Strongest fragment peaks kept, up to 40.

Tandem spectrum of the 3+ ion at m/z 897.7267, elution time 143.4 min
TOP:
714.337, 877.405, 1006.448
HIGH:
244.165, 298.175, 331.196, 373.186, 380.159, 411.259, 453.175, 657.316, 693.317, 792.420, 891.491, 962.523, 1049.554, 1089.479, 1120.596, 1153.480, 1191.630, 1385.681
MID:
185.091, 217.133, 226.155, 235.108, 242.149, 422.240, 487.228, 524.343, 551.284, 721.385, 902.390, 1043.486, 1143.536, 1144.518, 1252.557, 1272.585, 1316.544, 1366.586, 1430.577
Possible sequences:
1) FSYYGLSAPFQNYM(ox)EYGPNDSPK: good, 90%
Explained intensity: 53%; Protein match: Peptide transporter PTR2 (PTR2, P32901); Species: Saccharomyces cerevisiae; Observed mass: 2690.158 Da
Ion assignments: 244.165 y2; 331.196 y3; 657.316 y6; 714.337 y7; 877.405 y8; 1006.448 y9; 1153.480 y10; 1316.544 y11; 1430.577 y12; 235.108 b2; 226.155 y2-H2O; 1089.479 y10-CH4SO; 1366.586 y12-CH4SO; 380.159 b3-H2O; 185.091 SP internal; 373.186 PFQ internal; 487.228 PFQN internal

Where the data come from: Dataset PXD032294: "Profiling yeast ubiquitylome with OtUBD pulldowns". Species of origin: Saccharomyces cerevisiae. Digest: trypsin. Instrument for these spectra: Q Exactive.